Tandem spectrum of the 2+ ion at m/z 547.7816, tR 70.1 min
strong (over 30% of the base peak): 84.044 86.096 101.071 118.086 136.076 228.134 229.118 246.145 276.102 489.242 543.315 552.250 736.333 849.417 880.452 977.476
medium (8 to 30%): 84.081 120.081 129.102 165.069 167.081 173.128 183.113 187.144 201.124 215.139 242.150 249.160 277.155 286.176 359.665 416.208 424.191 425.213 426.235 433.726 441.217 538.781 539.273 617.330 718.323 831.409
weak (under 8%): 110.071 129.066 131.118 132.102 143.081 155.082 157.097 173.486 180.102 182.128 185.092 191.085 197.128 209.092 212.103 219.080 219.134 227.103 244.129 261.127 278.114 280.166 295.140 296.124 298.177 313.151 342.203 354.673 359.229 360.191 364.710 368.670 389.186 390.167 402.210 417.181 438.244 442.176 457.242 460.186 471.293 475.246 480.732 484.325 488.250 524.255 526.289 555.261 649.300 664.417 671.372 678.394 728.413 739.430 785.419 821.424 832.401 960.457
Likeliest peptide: YLM[Oxidation]QPSLQV (0.99)
Calculated mass: 1093.5478 Da
Share of listed intensity explained: 68%
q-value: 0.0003
From protein: Glutathione S-transferase LANCL1 (LANCL1, O43813)
Residues: 227-235
Taxon: Homo sapiens
Order not shown by the fragments: Y1-L2
Peak labels: 84.044 [Q-NH3 immonium] | 86.096 [L/I immonium] | 101.071 [Q immonium] | 118.086 [y1+] | 136.076 [Y immonium] | 157.097 [int(PS-CO)] | 167.081 [int(PS-H2O)] | 173.128 [int(SL-CO)] | 183.113 [int(SL-H2O)] | 185.092 [int(PS)] | 201.124 [int(SL)] | 228.134 [y2-H2O+] | 229.118 [y2-NH3+] | 242.150 [int(LQ)] | 246.145 [y2+] | 249.160 [a2+] | 261.127 [int(LM[Oxidation])] | 276.102 [int(M[Oxidation]Q)] | 277.155 [b2+] | 280.166 [int(PSL-H2O)] | 295.140 [int(QPS-H2O)] | 298.177 [int(PSL)] | 313.151 [int(QPS)] | 342.203 [y3-NH3+] | 359.229 [y3+] | 360.191 [b3-CH4SO+] | 389.186 [int(LM[Oxidation]Q)] | 424.191 [b3+] | 426.235 [int(QPSL)] | 460.186 [int(M[Oxidation]QPS)] | 488.250 [b4-CH4SO+] | 524.255 [a4+] | 526.289 [y5-NH3+] | 538.781 [parent-H2O++] | 539.273 [parent-NH3++] | 543.315 [y5+] | 552.250 [b4+] | 649.300 [b5+] | 671.372 [y6+] | 718.323 [b6-H2O+] | 736.333 [b6+] | 785.419 [b7-CH4SO+] | 821.424 [a7+] | 831.409 [b7-H2O+] | 849.417 [b7+] | 960.457 [b8-NH3+] | 977.476 [b8+]

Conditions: The sample material stems from Homo sapiens. Recorded for this sample: run type: fraction series; strain: SK-N-MC expressing HLA-A*02:01; material: cells; health: Ewing sarcoma; treatment: interferon gamma; dose: 100 IU/mL; time: 24 h; extract: HLA class I peptides (bb7.2 immunoprecipitation); fraction: 2. Protease treatment was omitted before the peptides were measured. The instrument was Orbitrap Fusion, and the fragmentation method was HCD.